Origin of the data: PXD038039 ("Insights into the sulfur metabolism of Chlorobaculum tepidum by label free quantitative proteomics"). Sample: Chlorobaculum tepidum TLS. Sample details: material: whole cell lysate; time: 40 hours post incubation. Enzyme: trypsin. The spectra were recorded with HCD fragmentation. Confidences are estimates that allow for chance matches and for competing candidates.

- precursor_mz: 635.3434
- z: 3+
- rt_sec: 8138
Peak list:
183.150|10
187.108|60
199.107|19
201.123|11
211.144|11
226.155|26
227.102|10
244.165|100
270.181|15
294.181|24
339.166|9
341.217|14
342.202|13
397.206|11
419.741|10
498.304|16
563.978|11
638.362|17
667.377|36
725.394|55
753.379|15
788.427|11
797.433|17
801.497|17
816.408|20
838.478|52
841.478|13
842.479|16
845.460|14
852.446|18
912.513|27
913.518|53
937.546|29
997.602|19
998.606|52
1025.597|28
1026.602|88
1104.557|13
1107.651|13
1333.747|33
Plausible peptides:
#1 DVPTGTPEGLVISSFTKR	90%
Modifications: none
Monoisotopic mass: 1903.0051 Da
Precursor error: +1.7 ppm
Explained intensity: 36%
Cleavages seen: 7 of 17
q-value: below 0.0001
Organism: Chlorobaculum tepidum
Precursor neutral mass: 1903.008 Da
Order not fixed by the main ion series: D1-V2, P3-T6, P7-E8, G9-L10, S14-R18
Peak labels:
a_2 187.108
int(GLV) 270.181
int(PEGL) 397.206
y_7++ 419.741
y_16+++ 563.978
y_5 638.362
y_12++ 667.377
y_6 725.394
y_15-NH3++ 788.427
y_7 838.478
y_16++ 845.460
y_8 937.546
y_10 1107.651
y_12 1333.747
Probably mixed in: RIIDLTEALPK [z=2] - y_2 244.165, b_4 498.304, b_7 841.478, b_8 912.513, b_9 1025.597